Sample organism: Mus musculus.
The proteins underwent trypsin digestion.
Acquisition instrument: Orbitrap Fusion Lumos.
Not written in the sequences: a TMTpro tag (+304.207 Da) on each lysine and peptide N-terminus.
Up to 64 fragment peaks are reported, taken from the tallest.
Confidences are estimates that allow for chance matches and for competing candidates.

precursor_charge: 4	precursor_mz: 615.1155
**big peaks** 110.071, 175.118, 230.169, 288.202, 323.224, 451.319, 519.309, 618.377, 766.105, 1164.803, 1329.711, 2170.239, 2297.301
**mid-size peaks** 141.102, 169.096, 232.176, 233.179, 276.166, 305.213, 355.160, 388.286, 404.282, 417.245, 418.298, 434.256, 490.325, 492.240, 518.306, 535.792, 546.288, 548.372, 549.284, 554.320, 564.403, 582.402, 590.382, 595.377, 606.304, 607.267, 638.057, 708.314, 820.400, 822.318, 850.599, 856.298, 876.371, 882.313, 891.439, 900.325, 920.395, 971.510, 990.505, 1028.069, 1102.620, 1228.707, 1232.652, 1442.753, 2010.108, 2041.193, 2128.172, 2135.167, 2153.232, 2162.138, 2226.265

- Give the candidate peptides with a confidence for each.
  {"KLEELEKEEELR": "98%"}

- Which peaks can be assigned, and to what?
  175.12 (y1), 288.20 (y2), 305.21 (tag ion), 417.25 (y3), 490.33 (b3²⁺), 546.29 (y4), 554.32 (y6²⁺), 638.06 (b8³⁺), 850.60 (b2), 2041.19 (b9), 2170.24 (b10)

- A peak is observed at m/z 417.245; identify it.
  mz=417.245; ion=y3; description=the last 3 residues (ELR), charge 1+

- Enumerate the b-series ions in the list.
  b2, b3, b8, b9 and b10.

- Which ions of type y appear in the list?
  y1, y2, y3, y4 and y6.